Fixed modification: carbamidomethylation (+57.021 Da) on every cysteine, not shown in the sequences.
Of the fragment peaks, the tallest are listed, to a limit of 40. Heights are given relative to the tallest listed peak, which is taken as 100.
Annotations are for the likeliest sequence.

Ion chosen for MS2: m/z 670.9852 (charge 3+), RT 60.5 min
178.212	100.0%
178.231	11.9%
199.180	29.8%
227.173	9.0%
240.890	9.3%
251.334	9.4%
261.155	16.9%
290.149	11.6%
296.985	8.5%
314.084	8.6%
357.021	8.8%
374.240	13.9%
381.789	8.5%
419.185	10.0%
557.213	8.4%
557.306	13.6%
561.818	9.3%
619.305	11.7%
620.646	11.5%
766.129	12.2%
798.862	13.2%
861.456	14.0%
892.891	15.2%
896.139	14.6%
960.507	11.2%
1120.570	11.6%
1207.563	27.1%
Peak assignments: y(2) +DR at 290.149; y(3) +E at 419.185; y(5) +SI at 619.305; y(6) +K[+114.0429] at 861.456; y(7) +V at 960.507; y(9) +SC at 1207.563; y(12)²⁺ +TCQ at 798.862; y(14)²⁺ +GM at 892.891; b(2) +IL at 227.173; a(2) at 199.180
Leading candidate: ILGMTCQSCVK[+114.0429]SIEDR
Match confidence: near certain
PTMs: a diglycine remnant of ubiquitin on K11
Formula: C80H139N25O29S3
Monoisotopic mass: 2009.9333 Da
Matched intensity: 36%
Bonds covered: 8 of 15
From protein: Copper-transporting ATPase 2 (ATP7B, P35670)
Species: Homo sapiens
Measured neutral mass: 2009.934 Da

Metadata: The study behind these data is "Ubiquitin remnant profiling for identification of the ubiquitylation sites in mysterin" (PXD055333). The sample originates from Homo sapiens. Conditions of this sample: strain: HEK293T; material: cells; genotype: mysterin RING finger mutant (H4014N) overexpression; extract: K-ε-GG ubiquitin remnant peptide enrichment. The protein sample was treated with trypsin for digestion. Peptides were fragmented with HCD and the spectra were recorded on Orbitrap Fusion Lumos.